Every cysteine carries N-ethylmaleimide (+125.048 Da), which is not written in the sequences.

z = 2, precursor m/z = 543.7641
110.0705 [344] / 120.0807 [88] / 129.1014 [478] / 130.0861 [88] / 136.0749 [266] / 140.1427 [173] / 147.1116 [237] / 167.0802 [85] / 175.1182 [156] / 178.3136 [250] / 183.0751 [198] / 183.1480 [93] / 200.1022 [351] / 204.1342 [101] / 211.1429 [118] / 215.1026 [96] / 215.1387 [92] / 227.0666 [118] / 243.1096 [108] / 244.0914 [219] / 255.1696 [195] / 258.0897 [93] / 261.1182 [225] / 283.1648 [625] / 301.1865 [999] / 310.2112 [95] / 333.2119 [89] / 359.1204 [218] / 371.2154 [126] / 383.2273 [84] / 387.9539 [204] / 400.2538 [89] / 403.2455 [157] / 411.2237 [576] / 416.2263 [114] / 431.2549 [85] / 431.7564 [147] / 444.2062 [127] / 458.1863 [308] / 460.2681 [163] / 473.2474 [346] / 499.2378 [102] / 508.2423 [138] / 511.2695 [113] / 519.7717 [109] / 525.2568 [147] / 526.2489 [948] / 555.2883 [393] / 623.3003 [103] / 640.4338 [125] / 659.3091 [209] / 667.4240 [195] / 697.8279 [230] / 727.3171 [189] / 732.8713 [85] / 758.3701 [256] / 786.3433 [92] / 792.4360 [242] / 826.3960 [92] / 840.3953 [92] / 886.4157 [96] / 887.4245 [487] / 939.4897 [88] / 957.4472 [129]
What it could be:
1) AQEDGWVPGK 99%
PTMs: none
Calculated monoisotopic mass: 1085.5142 Da
Error: -0.5 ppm
Cleavages seen: 7 of 9
Termini: one end was not made by the enzyme
Residues the ladder does not order: D4-W6
Annotated peaks:
mz,ion
129.1014,y1-H2O
130.0861,y1-NH3
147.1116,y1
183.0751,b2-NH3
200.1022,b2
204.1342,y2
301.1865,y3
383.2273,y4-NH3
400.2538,y4
499.2378,y9-H2O(2+)
508.2423,y9(2+)
758.3701,y7
786.3433,b7
887.4245,y8

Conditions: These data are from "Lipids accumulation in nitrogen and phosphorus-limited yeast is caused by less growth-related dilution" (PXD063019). Species listed for the study: Yarrowia lipolytica and Rhodotorula toruloides. The sample: strain: IFO0880; material: cells; method: label-free data-dependent acquisition, Orbitrap Fusion Lumos. Proteolysis: trypsin. The fragments were produced by HCD.